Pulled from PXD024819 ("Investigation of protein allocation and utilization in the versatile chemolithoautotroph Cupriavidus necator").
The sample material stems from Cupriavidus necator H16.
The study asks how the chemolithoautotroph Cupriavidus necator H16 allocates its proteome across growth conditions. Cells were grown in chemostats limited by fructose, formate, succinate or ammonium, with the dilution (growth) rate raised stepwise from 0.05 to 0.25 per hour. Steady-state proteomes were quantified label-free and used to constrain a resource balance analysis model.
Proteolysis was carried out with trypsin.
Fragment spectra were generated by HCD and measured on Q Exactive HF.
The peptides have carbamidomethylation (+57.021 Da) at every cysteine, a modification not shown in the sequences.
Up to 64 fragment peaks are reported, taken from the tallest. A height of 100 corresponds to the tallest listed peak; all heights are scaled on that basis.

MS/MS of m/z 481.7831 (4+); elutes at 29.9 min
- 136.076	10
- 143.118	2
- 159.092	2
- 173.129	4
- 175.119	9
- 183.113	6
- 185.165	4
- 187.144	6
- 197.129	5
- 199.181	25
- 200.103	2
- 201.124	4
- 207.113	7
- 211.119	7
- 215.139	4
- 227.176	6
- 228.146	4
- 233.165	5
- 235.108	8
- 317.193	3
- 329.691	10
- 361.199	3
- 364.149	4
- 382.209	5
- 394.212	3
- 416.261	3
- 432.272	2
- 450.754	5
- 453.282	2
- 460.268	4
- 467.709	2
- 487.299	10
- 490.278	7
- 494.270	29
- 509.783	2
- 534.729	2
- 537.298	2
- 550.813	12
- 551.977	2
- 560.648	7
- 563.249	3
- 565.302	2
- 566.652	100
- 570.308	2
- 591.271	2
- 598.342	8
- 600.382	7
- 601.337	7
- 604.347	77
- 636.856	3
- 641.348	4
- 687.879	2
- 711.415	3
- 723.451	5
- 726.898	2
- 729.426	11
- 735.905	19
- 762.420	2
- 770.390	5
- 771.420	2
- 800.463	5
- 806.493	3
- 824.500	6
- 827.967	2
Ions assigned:
175.119: y1
329.691: y5^2+
394.212: y6^2+
450.754: y7^2+
494.270: y8^2+
550.813: y9^2+
601.337: y10^2+
636.856: y11^2+
735.905: y13^2+
566.652: y15^3+
604.347: y16^3+
227.176: b2
723.451: b7
824.500: b8
570.308: y4-NH3
641.348: y5-NH3
770.390: y6-NH3
726.898: y13-H2O^2+
806.493: b8-H2O
199.181: a2
173.129: int LS-CO
183.113: int LS-H2O
187.144: int TL-CO
197.129: int TL-H2O
200.103: int AQ
201.124: int LS
215.139: int TL
228.146: int AR
Candidate sequences:
1. LLARPTATLSLEAQQRR [99%]
Formula: C82H146N28O25
Calculated monoisotopic mass: 1923.1014 Da
Mass error: +1.0 ppm
Cleavages seen: 11 of 16